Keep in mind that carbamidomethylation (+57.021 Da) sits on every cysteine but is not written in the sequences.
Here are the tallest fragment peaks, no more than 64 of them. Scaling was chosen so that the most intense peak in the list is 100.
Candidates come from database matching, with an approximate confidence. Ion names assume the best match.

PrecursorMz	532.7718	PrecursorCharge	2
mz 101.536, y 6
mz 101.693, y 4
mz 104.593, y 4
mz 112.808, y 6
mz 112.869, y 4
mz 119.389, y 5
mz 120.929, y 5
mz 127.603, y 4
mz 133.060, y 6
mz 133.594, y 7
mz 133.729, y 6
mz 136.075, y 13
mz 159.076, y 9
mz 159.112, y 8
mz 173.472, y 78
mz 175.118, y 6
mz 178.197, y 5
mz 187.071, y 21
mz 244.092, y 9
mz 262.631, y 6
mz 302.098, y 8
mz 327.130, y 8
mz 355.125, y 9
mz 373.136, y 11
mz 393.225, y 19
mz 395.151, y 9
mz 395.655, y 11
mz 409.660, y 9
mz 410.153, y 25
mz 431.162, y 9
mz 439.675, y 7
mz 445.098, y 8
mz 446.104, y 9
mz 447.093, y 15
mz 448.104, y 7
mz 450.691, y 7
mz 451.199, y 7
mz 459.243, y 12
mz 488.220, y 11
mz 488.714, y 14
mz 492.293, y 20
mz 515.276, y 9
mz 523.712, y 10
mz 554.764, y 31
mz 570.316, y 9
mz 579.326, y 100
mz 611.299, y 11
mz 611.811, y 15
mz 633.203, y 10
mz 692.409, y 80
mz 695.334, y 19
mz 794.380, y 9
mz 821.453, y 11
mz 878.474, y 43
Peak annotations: {"175.118": "y1", "393.225": "y3", "492.293": "y4", "579.326": "y5", "692.409": "y6", "821.453": "y7", "878.474": "y8", "187.071": "b2", "244.092": "b3", "373.136": "b4", "355.125": "b4-H2O", "159.076": "a2", "302.098": "int DGE"}
Best match: ADGELSVFAR
Confidence: 0.99
Formula: C46H73N13O16; Theoretical neutral mass: 1063.5298 Da; Intensity explained: 43%; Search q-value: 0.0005; Observed mass: 1063.529 Da; Stretches of unproven order: A1-D2, F8-A9

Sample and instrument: Species sampled: Schizosaccharomyces japonicus. The sample: material: vegetative cells; genotype: parental strain (untagged); treatment: no bait (parental control); extract: streptavidin enrichment of biotinylated proteins. Digestion of the proteins employed trypsin. MS instrument: Orbitrap Fusion | fragmentation: HCD.